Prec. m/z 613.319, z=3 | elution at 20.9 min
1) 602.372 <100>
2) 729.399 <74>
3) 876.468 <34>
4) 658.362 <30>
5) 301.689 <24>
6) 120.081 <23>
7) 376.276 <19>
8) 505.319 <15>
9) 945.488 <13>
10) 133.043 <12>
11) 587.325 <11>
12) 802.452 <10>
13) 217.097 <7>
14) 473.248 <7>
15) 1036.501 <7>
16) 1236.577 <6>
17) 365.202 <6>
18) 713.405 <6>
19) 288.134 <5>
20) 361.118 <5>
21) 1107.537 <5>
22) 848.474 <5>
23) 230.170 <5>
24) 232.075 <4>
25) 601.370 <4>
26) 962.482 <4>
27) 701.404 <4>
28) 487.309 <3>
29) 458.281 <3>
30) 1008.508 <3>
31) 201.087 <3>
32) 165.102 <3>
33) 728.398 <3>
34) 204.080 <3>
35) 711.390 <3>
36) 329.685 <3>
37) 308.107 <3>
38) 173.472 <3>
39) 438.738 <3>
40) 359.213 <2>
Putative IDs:
1. (+229.16)-EVEAAFC(+57.02)AEPEK(+229.16) 99%
Modified residues: a TMT 6/10/11-plex tag on the N-terminus, carbamidomethylation on C7 and a TMT 6/10/11-plex tag on K12
Chemical formula: C75[13C]8H130N16[15N]2O26S
Monoisotopic mass: 1836.9333 Da
Bonds covered: 11 of 11
Source protein: YdbS-like PH domain-containing protein (CHLRE_01g025350v5, A0A2K3E6F2)
Taxon: Chlamydomonas reinhardtii
Observed mass: 1836.935 Da
Annotation:
120.081 imm F
133.043 imm C(cam)
201.087 EA internal
204.080 C(+57.02)A-CO internal
230.170 cleaved tag
232.075 C(+57.02)A internal
301.689 y3++
308.107 FC(+57.02) internal
359.213 b1
361.118 C(+57.02)AE internal
376.276 y1
458.281 b2
487.309 y2-H2O
505.319 y2
587.325 b3
602.372 y3
658.362 b4
701.404 a5
711.390 b5-H2O
713.405 y4-H2O
729.399 b5
802.452 y5
848.474 a6
876.468 b6
962.482 y6
1008.508 a7
1036.501 b7
1107.537 b8
1236.577 b9

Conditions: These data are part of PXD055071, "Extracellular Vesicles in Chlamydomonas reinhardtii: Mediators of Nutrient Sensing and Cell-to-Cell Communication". The sample is from Chlamydomonas reinhardtii. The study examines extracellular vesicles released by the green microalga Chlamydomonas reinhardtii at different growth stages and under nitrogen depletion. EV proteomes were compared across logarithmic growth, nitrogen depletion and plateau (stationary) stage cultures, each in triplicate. Experimental condition: material: extracellular vesicles from culture medium. The sample was digested using trypsin. Acquisition: HCD on Orbitrap Fusion.